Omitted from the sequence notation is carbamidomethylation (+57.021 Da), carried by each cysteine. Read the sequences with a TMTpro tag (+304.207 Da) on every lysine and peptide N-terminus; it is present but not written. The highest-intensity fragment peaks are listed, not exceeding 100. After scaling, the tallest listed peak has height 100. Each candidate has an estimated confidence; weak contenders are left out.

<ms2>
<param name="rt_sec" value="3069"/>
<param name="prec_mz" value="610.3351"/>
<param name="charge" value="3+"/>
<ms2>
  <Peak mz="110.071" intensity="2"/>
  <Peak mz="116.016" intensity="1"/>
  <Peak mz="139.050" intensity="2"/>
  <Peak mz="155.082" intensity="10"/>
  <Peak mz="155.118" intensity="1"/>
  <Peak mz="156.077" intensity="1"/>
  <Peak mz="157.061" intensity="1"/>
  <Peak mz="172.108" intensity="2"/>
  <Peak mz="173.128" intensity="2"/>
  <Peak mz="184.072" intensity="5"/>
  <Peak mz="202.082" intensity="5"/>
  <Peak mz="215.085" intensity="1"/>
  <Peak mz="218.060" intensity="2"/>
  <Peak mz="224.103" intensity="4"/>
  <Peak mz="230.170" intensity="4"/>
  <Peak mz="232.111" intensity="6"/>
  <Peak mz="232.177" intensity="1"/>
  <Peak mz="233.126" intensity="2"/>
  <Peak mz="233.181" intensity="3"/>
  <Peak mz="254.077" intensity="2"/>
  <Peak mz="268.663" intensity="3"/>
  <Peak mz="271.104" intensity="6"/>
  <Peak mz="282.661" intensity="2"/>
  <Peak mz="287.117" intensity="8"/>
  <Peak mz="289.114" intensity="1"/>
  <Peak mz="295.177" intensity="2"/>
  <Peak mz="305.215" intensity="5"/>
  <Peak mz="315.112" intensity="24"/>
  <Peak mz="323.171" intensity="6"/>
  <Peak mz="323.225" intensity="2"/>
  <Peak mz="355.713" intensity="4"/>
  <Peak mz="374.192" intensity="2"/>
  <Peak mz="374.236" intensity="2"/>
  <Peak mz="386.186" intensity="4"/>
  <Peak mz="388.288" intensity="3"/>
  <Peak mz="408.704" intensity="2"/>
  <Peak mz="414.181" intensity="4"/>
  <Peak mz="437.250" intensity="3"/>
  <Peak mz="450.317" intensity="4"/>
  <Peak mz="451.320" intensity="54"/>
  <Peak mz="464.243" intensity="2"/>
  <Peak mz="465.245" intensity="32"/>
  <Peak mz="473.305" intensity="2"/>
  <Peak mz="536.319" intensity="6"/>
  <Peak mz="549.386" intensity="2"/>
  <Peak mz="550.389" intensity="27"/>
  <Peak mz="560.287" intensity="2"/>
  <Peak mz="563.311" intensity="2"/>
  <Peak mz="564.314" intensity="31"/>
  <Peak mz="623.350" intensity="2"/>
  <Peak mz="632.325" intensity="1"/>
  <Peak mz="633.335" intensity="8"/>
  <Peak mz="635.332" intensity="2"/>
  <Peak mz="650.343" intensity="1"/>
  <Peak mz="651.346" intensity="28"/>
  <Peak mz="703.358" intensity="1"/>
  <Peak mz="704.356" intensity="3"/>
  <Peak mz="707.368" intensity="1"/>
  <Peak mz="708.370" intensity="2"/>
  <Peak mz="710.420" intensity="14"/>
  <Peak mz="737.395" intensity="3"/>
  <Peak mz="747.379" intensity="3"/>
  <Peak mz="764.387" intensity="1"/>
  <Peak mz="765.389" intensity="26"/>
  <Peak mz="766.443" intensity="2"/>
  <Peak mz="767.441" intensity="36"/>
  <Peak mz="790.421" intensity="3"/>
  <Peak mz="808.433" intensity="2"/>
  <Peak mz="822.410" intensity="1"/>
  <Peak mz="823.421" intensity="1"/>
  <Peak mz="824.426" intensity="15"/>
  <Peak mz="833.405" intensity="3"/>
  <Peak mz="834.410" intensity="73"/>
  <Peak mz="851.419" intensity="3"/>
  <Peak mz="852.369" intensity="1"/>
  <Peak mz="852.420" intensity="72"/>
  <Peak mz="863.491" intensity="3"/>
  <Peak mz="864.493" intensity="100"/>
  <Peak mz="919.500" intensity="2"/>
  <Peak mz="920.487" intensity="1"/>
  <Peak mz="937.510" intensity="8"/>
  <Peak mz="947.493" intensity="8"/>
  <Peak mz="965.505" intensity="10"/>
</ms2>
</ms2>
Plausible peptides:
1. CVSNSIPGCVK [near certain]
Mass error: +0.1 ppm; Backbone bonds with an ion: 10 of 10; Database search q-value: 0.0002; Stretches of unproven order: none
Peaks accounted for: 155.082: internal PG; 184.072: internal SN-H2O; 202.082: internal SN; 218.060: internal GC; 271.104: internal SNS-H2O; 289.114: internal SNS; 305.215: intact tag; 315.112: internal PGC; 355.713: y3^2; 414.181: internal PGCV; 437.250: a1; 451.320: y1; 465.245: b1; 536.319: a2; 550.389: y2; 564.314: b2; 623.350: a3; 651.346: b3; 710.420: y3; 737.395: a4; 747.379: b4-H2O; 765.389: b4; 767.441: y4; 824.426: a5; 834.410: b5-H2O; 852.420: b5; 864.493: y5; 937.510: a6; 947.493: b6-H2O; 965.505: b6

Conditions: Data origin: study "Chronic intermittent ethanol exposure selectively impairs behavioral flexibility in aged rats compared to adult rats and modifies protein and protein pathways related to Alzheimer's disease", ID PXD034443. The sample was sourced from Rattus norvegicus. Recorded for this sample: material: hippocampus; time: aged (70 weeks old at start); tmt mix: ethanol gavage and water gavage rats; fraction: 9. Protein cleavage by trypsin. MS/MS acquired on Q Exactive HF.